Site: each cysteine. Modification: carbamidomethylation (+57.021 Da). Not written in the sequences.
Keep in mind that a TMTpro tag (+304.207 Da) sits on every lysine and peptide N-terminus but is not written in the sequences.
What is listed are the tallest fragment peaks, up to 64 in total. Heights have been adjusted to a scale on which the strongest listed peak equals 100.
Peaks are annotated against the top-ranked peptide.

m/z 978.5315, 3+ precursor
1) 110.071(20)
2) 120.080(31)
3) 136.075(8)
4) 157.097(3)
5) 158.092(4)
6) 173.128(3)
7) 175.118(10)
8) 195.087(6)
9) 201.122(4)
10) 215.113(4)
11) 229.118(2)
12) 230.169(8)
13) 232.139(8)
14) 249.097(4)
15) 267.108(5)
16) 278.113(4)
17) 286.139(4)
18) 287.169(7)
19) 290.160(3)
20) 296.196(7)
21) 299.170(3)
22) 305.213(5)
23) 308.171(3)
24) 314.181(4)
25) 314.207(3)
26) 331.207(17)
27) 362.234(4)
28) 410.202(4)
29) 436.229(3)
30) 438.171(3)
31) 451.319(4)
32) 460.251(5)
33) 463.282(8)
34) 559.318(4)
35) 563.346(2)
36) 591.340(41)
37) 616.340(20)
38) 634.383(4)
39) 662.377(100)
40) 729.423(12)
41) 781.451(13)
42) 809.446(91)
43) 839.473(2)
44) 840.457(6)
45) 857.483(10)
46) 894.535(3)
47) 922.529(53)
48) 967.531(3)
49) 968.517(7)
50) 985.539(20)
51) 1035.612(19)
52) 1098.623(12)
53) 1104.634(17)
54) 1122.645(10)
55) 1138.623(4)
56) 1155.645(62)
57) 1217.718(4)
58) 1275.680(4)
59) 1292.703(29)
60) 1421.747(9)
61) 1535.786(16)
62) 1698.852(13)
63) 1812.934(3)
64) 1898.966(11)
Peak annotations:
175.12 → y1
232.14 → y2
331.21 → y3
460.25 → y4
559.32 → y5
616.34 → y6
729.42 → y7
857.48 → y8
985.54 → y9
1098.62 → y10
1155.65 → y11
1292.70 → y12
1421.75 → y13
1535.79 → y14
1698.85 → y15
1898.97 → y17
362.23 → b1
463.28 → b2
591.34 → b3
662.38 → b4
809.45 → b5
922.53 → b6
1035.61 → b7
1122.65 → b8
158.09 → y1-NH3
215.11 → y2-NH3
314.18 → y3-NH3
839.47 → y8-H2O
840.46 → y8-NH3
967.53 → y9-H2O
968.52 → y9-NH3
1138.62 → y11-NH3
1275.68 → y12-NH3
1104.63 → b8-H2O
1217.72 → b9-H2O
563.35 → a3
634.38 → a4
781.45 → a5
894.54 → a6
157.10 → int(GV)
173.13 → int(LS-CO)
195.09 → int(HG)
201.12 → int(LS)
229.12 → int(VE)
249.10 → int(EH-H2O)
267.11 → int(EH)
278.11 → int(YN)
286.14 → int(GVE)
296.20 → int(LLS-H2O)
299.17 → int(GIQ)
308.17 → int(HGI)
314.21 → int(LLS)
436.23 → int(HGIQ)
438.17 → int(NEHG)
110.07 → imm. H
120.08 → imm. F
136.08 → imm. Y
305.21 → cleaved tag
Interpretation: GTQAFLLSLYNEHGIQQLGVEVGR
Assignment confidence: high, 99%
PTMs: only the fixed ones
Formula: C125[13C]7H210N34[15N]2O39
Theoretical neutral mass: 2932.5731 Da
Error: -0.2 ppm
Bonds covered: 23 of 23
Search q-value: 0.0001
Measured neutral mass: 2932.573 Da
Residues the ladder does not order: none

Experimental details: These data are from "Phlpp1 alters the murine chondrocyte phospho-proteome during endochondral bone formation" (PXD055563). The specimen is from Mus musculus. Sample details: material: chondrocytes; extract: total protein (unenriched); fraction: 12. Digestion was done with trypsin. MS used: Orbitrap Fusion Lumos.